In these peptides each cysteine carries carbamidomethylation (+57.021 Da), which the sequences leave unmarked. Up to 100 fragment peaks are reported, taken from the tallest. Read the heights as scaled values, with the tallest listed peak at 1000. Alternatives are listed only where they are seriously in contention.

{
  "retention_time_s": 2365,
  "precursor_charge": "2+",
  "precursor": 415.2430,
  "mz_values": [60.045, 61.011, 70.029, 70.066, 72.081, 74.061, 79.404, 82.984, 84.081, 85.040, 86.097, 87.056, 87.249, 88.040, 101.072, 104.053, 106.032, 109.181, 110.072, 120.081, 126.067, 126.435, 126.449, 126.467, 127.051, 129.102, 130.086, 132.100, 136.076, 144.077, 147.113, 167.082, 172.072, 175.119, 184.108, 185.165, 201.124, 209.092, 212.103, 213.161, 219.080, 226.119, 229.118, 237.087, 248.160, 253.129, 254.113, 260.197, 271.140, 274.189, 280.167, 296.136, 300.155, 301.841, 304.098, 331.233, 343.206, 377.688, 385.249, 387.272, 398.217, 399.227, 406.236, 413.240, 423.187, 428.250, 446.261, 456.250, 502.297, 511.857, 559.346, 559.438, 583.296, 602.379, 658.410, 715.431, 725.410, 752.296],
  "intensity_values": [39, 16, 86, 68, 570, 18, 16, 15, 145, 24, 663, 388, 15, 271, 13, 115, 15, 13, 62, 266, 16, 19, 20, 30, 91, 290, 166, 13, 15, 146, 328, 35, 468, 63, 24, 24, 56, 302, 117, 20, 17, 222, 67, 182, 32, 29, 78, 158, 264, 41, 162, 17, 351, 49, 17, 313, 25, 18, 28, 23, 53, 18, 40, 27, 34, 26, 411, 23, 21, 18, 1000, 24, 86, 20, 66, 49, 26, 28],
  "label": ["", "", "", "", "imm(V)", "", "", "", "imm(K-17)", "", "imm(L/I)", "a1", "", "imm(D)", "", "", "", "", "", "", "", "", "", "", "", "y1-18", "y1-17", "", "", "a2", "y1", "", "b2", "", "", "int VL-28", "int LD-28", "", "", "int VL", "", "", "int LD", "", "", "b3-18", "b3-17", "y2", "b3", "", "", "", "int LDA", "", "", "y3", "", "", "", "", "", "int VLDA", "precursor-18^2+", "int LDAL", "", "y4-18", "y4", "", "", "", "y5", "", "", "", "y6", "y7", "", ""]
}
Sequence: NGVLDALK
Conf.: 99%
Modifications: none
Chemical formula: C36H64N10O12
Precursor error: +1.1 ppm
Explained intensity: 71%
Protein: Neutral ceramidase (SMACR_03841, A0A8S9A0L2)

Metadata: This sample is of Sordaria macrospora origin. The sample: strain: R19027 (wild type); genotype: wild type; genome: PRJNA391581; material: mycelium; time: 7 days; medium: BMM liquid medium; method: trypsin digestion, pH 8. The protease used was trypsin.